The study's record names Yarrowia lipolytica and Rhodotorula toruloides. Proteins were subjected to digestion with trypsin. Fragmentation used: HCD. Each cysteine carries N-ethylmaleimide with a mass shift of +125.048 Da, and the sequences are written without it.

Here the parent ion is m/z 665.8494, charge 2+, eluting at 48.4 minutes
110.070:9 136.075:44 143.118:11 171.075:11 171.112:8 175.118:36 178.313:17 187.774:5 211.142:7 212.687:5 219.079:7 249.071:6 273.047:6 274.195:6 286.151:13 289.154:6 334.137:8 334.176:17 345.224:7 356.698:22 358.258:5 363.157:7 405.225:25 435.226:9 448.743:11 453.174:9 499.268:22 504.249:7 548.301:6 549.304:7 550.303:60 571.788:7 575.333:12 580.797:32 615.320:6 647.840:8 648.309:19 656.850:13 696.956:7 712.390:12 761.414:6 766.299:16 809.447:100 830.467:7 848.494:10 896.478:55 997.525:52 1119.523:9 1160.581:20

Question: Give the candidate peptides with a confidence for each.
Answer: GLYTSPHMVAVR
Probability: 99%
Other possibilities: none

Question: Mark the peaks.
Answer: [(110.070, "imm H"), (136.075, "imm Y"), (143.118, "a2"), (171.112, "b2"), (175.118, "y1"), (334.176, "b3"), (345.224, "y3"), (356.698, "y6++"), (405.225, "y7++"), (435.226, "b4"), (448.743, "y8++"), (499.268, "y9++"), (504.249, "b5-H2O"), (571.788, "y10-H2O++"), (575.333, "y5"), (580.797, "y10++"), (656.850, "parent-H2O++"), (712.390, "y6"), (809.447, "y7"), (896.478, "y8"), (997.525, "y9"), (1160.581, "y10")]

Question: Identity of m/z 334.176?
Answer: m/z 334.176 = b3; the first 3 residues (GLY), charge 1+.

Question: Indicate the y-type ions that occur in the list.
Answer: y1, y3, y5, y6, y7, y8, y9 and y10.